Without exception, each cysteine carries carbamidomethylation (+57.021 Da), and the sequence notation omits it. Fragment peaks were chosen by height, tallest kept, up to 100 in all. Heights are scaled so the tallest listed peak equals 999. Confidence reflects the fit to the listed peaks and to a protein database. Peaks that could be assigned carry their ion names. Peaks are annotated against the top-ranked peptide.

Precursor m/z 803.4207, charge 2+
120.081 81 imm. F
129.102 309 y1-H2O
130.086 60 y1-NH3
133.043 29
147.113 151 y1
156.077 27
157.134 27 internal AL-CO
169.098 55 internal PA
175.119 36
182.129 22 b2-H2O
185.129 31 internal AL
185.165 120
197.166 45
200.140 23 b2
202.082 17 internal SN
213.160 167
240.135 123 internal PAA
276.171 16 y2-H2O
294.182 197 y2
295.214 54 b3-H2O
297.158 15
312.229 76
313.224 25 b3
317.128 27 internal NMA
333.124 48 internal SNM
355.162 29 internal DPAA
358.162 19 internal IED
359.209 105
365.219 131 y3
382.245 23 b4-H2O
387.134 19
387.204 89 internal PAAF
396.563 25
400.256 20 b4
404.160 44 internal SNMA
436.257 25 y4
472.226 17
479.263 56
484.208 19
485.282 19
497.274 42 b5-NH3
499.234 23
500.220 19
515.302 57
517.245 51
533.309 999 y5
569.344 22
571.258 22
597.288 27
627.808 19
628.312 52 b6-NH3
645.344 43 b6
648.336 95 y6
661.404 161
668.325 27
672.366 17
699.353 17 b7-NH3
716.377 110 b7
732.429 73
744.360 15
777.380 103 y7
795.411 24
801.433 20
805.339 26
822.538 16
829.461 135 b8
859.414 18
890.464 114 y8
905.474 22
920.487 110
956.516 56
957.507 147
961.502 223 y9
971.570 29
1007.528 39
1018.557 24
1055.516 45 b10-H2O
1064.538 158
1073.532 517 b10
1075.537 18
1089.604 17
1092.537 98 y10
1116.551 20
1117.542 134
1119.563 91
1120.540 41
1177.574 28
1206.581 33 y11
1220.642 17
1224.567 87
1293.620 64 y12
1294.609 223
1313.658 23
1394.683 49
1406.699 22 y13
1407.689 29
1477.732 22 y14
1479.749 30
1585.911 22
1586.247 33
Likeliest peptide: KALSNMAIEDPAAFK, 99%
Modifications: none; Formula: C71H116N18O22S; Monoisotopic mass: 1604.8232 Da; Precursor mass error: +2.3 ppm; Share of listed intensity explained: 61%; Bonds covered: 14 of 14; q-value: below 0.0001; Measured neutral mass: 1604.827 Da
Probable co-eluting peptide: IVVACGSGMGSSQIIK (2+, m/z 803.92): b2 213.16, b3 312.23, y7 732.43, y9 920.49, y11 1064.54, y12 1224.57, y14 1394.68

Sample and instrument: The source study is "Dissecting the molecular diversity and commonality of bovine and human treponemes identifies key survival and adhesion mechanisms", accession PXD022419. Conditions of this sample: organism: Treponema phagedenis; material: cell pellet. Enzymatic digestion was performed using trypsin. Instrument used: Q Exactive.